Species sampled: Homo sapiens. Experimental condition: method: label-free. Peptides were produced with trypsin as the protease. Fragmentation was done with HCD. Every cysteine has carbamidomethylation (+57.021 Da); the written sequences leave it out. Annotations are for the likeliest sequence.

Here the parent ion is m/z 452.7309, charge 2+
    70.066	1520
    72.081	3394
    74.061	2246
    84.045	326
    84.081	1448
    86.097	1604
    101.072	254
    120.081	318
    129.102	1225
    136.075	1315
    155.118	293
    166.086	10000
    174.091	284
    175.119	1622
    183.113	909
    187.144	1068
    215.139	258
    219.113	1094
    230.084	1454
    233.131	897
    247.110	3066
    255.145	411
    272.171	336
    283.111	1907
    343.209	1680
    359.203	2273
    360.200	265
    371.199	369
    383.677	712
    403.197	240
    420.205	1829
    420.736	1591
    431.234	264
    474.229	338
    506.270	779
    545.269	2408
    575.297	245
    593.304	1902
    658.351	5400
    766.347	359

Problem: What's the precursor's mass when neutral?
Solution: Applying (m/z − 1.00728) × 2 yields 903.447 Da.

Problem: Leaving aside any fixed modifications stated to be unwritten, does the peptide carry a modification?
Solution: Yes. The peptide carries the following: oxidation on M2.

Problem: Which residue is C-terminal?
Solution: Arginine, i.e. R.

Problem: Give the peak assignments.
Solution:
70.066  imm P
72.081  imm V
86.097  imm L/I
175.119  y1
183.113  b2-64
219.113  a2
247.110  b2
255.145  y2-17
272.171  y2
359.203  y3
360.200  b3
371.199  y7-64^2
403.197  y7^2
431.234  b4
474.229  y4
545.269  y5
658.351  y6

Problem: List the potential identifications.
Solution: VM[Oxidation]LADSPR [very high, 99%]

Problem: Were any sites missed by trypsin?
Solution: None.